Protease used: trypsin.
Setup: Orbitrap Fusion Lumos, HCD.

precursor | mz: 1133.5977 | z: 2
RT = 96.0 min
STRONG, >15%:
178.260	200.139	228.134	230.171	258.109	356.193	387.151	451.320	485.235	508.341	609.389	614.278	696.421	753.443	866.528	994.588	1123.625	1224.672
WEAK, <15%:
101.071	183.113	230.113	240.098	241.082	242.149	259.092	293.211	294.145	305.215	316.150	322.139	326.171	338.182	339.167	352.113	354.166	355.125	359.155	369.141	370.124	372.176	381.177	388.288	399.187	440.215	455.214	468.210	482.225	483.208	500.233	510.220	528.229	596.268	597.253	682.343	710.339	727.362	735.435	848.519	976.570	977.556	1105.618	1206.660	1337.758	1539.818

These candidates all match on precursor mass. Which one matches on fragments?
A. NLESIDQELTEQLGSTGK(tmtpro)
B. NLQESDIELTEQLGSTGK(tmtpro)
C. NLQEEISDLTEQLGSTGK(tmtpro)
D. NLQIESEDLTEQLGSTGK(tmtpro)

C - NLQEEISDLTEQLGSTGK(tmtpro). Ion types: b and y; matched: 11 for A, 13 for B, 16 for C and 12 for D.

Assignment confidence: high, 99%
Labelled peaks: 753.443 [y5]; 866.528 [y6]; 508.341 [y2]; 609.389 [y3]; 356.193 [b3]; 387.151 [internal-QEE]; 200.139 [a2]; 258.109 [internal-QE]; 451.320 [y1]; 696.421 [y4]; 1224.672 [y9]; 485.235 [b4]; 228.134 [b2]; 614.278 [b5]; 1123.625 [y8]; 994.588 [y7]; 101.071 [immonium Q]; 977.556 [y7-NH3]; 305.215 [whole tag]; 241.082 [internal-EE-H2O]; 369.141 [internal-QEE-H2O]; 339.167 [b3-NH3]; 500.233 [internal-LQEE]; 597.253 [b5-NH3]; 1539.818 [y12]; 242.149 [internal-LQ]; 596.268 [b5-H2O]; 1337.758 [y10]; 354.166 [internal-EEI-H2O]; 468.210 [b4-NH3]; 259.092 [internal-EE]; 230.113 [internal-QE-CO]; 359.155 [internal-TEQ]; 735.435 [y5-H2O]; 1105.618 [y8-H2O]; 710.339 [b6-NH3]; 240.098 [internal-QE-H2O]; 976.570 [y7-H2O]; 372.176 [internal-EEI]; 727.362 [b6]; 338.182 [b3-H2O]; 1206.660 [y9-H2O]; 848.519 [y6-H2O]; 316.150 [internal-ISD]